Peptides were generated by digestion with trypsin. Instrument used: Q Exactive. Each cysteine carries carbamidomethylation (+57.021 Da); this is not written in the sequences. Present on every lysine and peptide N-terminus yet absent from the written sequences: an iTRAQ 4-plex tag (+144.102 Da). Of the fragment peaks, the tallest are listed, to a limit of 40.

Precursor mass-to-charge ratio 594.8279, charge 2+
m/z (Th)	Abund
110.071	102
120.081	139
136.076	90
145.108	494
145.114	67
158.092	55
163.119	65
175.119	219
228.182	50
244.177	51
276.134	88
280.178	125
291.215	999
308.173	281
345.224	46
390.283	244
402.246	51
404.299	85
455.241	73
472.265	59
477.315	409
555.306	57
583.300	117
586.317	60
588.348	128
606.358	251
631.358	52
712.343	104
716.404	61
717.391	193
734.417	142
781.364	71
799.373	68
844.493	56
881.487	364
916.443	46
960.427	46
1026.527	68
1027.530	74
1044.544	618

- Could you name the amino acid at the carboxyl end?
  Lysine [K].

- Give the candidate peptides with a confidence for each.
  YFQESVK (prob. 99%)

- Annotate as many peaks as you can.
  291.215 y1
145.108 tag ion
477.315 y3
881.487 y6
308.173 b1
606.358 y4
390.283 y2
717.391 y5-NH3
734.417 y5
120.081 imm. F
588.348 y4-H2O
280.178 a1
583.300 b3
712.343 b4
136.076 imm. Y
276.134 internal FQ
455.241 b2
781.364 b5-H2O
799.373 b5
716.404 y5-H2O
586.317 prec-NH3²⁺
555.306 a3

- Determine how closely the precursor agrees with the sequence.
  That is an error of -1.5 ppm, since the calculated m/z is 594.8288.

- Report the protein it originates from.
  Dynein axonemal heavy chain 3 (Dnah3, Q8BW94), residues 2594 to 2600.